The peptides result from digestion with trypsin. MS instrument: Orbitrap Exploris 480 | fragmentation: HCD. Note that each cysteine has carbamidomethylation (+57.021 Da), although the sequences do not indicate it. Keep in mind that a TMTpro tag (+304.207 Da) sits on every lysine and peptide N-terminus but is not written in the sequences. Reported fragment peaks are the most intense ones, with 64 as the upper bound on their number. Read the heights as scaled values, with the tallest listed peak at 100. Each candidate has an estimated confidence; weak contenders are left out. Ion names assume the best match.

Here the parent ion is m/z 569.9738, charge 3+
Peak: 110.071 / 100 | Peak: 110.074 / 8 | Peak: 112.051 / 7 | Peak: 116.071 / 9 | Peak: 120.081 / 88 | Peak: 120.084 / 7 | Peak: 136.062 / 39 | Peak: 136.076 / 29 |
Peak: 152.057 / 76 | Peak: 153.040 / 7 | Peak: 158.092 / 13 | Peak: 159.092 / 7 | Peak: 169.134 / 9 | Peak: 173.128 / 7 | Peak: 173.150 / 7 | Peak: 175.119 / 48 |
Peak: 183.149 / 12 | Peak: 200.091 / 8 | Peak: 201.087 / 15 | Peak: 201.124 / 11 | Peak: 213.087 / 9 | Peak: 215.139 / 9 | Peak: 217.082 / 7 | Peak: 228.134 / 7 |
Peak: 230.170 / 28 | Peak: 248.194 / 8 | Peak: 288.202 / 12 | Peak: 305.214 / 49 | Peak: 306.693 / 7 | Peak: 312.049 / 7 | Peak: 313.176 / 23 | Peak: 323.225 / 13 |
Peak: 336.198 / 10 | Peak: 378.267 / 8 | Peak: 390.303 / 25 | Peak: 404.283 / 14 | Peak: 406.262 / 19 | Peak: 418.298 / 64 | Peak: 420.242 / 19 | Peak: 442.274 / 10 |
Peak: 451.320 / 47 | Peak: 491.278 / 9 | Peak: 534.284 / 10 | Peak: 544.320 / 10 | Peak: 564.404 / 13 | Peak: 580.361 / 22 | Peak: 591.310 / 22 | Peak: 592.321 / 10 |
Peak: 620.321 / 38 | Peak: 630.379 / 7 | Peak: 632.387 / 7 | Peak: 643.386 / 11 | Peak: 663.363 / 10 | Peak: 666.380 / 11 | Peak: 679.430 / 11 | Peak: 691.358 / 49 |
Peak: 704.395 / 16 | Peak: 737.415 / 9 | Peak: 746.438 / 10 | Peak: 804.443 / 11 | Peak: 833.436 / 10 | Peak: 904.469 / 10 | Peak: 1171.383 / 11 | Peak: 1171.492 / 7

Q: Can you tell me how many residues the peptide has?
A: Peptide length = 13 residues.

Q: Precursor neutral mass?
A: 1706.900 Da [(m/z − 1.00728) × 3].

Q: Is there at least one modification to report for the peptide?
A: Yes, it bears deamidation on N1.

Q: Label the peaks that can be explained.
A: 175.119 y1 +R, 288.202 y2 +L, 591.310 y5 +SES, 704.395 y6 +L, 833.436 y7 +E, 904.469 y8 +A, 420.242 b1 +N[+0.9840], 491.278 b2 +A, 620.321 b3 +E, 691.358 b4 +A, 804.443 b5 +L, 158.092 y1-NH3, 592.321 a3, 663.363 a4, 305.214 cleaved tag

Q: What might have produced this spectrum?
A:
1. N[+0.9840]AEALAELSESLR (firm)

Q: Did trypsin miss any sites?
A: Zero missed sites.

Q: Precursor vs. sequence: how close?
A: The mass error is -0.9 ppm, as the calculated m/z is 569.9743.

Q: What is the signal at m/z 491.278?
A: Ion b2 is the peak at m/z 491.278: the first 2 residues (NA), charge 1+.

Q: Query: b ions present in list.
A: b1, b2, b3, b4 and b5.